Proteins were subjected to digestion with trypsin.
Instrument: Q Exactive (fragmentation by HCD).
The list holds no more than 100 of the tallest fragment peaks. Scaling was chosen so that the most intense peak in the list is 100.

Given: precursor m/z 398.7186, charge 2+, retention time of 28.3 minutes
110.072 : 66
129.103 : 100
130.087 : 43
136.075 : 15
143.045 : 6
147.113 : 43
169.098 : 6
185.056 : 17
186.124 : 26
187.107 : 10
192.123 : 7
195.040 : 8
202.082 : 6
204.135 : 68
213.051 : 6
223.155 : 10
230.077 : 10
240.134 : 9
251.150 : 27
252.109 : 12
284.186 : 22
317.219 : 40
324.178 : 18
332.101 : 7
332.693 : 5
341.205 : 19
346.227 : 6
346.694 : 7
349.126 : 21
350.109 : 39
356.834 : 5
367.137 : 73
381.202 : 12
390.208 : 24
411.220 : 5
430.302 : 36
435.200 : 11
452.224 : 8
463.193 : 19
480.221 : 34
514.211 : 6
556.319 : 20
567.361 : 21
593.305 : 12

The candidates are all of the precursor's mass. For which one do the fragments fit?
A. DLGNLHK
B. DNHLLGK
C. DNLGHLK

The peptide is DNHLLGK (B).

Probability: 0.99
Marked peaks: 129.103 is y1-H2O; 367.137 is b3; 204.135 is y2; 110.072 is immonium H; 147.113 is y1; 130.087 is y1-NH3; 317.219 is y3; 350.109 is b3-NH3; 430.302 is y4; 480.221 is b4; 251.150 is int(HL); 186.124 is y2-H2O; 390.208 is parent-NH3 2+; 284.186 is y5 2+; 349.126 is b3-H2O; 567.361 is y5; 463.193 is b4-NH3; 341.205 is y6 2+; 593.305 is b5; 252.109 is int(NH); 230.077 is b2; 187.107 is y2-NH3; 223.155 is int(HL-CO); 452.224 is a4; 213.051 is b2-NH3; 202.082 is a2; 332.693 is y6-NH3 2+